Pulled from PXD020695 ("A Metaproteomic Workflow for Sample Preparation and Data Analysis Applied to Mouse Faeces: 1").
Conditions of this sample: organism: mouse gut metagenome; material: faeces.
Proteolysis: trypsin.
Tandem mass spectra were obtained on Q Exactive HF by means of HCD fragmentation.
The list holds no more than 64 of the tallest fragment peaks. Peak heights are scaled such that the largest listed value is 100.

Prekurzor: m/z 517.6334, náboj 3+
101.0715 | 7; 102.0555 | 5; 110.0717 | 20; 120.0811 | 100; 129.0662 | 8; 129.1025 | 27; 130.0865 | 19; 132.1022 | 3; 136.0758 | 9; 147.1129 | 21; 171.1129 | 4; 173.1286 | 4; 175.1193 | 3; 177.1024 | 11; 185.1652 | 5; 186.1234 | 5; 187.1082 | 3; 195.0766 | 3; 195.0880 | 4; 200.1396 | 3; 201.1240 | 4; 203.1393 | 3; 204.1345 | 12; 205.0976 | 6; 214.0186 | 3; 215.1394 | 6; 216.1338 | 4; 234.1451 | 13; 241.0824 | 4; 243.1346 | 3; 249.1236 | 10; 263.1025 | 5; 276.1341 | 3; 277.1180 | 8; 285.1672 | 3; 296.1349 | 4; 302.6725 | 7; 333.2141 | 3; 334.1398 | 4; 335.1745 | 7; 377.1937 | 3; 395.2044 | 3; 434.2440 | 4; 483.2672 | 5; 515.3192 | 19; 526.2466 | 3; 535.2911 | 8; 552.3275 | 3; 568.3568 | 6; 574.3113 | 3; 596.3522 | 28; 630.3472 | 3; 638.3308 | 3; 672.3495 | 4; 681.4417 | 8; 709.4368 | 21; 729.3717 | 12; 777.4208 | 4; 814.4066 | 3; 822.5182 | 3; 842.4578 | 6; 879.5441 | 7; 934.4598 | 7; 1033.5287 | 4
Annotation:
- 147.1129: y1
- 204.1345: y2
- 335.1745: y3
- 434.2440: y4
- 535.2911: y5
- 672.3495: y6
- 729.3717: y7
- 842.4578: y8
- 285.1672: b2
- 483.2672: b4
- 596.3522: b5
- 709.4368: b6
- 822.5182: b7
- 879.5441: b8
- 129.1025: y1-18
- 130.0865: y1-17
- 186.1234: y2-18
- 187.1082: y2-17
- 101.0715: a1
- 568.3568: a5
- 681.4417: a6
- 296.1349: int. GHT
- 395.2044: int. GHTV
- 110.0717: H immonium
ID: QRPTLIIGHTVMGK, near certain, 99%
Backbone bonds with an ion: 11 of 13 | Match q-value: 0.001 | Neutral mass: 1549.878 Da | Residues the ladder does not order: Q1-R2, P3-T4